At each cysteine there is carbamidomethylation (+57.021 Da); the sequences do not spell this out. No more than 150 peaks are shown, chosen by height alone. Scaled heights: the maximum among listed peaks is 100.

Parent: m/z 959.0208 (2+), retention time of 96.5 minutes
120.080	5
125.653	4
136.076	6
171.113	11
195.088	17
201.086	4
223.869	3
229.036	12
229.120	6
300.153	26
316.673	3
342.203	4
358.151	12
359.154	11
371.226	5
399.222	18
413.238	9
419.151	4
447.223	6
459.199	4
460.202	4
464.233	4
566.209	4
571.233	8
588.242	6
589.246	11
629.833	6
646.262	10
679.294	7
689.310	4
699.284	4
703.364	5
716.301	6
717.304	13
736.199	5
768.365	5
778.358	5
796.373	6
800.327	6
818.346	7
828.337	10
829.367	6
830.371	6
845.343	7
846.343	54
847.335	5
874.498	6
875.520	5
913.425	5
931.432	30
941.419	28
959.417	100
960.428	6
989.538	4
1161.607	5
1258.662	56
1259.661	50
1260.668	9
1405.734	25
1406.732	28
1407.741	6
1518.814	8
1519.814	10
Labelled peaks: y12 at 1258.662 | y12 isotope at 1259.661 | y13 isotope at 1406.732 | b3 at 300.153 | y13 at 1405.734 | b4 at 399.222 | b2 at 171.113 | y14 isotope at 1519.814 | int. AEVI at 413.238 | y12 2nd isotope at 1260.668 | y14 at 1518.814 | y13 2nd isotope at 1407.741 | y8 at 874.498 | y12^2+ at 629.833 | imm. F at 120.080 | a4 at 371.226 | y13^2+ at 703.364 | y11 at 1161.607 | int. EVI at 342.203 | y9 at 989.538
Interpretation: VAEVIFPTADSTAVELVR - 0.90
Molecular formula: C86H141N21O28
Monoisotopic mass: 1916.0255 Da
Error: +0.8 ppm
Share of listed intensity explained: 39%
Bond coverage: 8 of 17
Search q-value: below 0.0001
Precursor neutral mass: 1916.027 Da

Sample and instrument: The biological source of the sample is Homo sapiens. Recorded for this sample: material: frontal cortex; clinical group: Alzheimer's disease. Peptides were produced with trypsin as the protease. Setup: Orbitrap Eclipse, HCD.